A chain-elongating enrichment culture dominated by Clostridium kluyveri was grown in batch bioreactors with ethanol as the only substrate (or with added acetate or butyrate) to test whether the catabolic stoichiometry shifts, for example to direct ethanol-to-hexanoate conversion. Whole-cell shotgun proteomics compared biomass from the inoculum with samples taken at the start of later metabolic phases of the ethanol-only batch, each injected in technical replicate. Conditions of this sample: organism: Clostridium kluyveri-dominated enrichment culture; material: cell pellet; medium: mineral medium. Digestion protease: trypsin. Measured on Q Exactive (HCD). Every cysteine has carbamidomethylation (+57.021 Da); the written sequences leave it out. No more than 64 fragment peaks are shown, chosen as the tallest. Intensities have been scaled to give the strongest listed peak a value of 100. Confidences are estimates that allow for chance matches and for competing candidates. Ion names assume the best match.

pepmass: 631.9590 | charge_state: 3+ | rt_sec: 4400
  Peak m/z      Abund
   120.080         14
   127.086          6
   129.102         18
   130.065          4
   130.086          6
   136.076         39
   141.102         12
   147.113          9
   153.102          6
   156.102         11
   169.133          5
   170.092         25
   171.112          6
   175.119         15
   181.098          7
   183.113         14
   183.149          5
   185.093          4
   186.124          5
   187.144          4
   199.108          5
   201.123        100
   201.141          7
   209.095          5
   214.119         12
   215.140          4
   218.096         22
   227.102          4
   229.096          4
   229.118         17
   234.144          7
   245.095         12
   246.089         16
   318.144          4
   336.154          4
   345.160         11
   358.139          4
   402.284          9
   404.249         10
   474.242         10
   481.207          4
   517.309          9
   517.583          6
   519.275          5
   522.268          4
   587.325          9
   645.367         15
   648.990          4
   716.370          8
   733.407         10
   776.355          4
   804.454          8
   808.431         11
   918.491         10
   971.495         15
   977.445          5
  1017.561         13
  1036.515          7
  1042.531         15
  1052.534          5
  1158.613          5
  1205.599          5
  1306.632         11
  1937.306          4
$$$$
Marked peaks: imm. Y at 136.08 | y1 at 175.12 | a2 at 201.12 | b2 at 229.12 | internal TYA-H2O at 318.14 | internal TYA at 336.15 | y3 at 402.28 | y4 at 517.31 | y12(3+) at 517.58 | y5 at 645.37 | y6 at 808.43 | y7 at 971.50 | y8 at 1042.53 | y9 at 1205.60 | y10 at 1306.63
Possible identities:
#1 DIDPM(ox)TYAYYQDVKR [99%]
Modifications: oxidation on M5
Formula: C84H124N20O28S
Precursor error: -3.3 ppm
Bonds covered: 11 of 14
Further peaks fit a co-eluting peptide: NMVNATIDGLSK [z=2] - y1 at 147.11 | y2 at 234.14 | b2 at 246.09 | b3 at 345.16 | y4 at 404.25 | y5 at 519.28 | y7 at 733.41 | y9 at 918.49 | y10 at 1017.56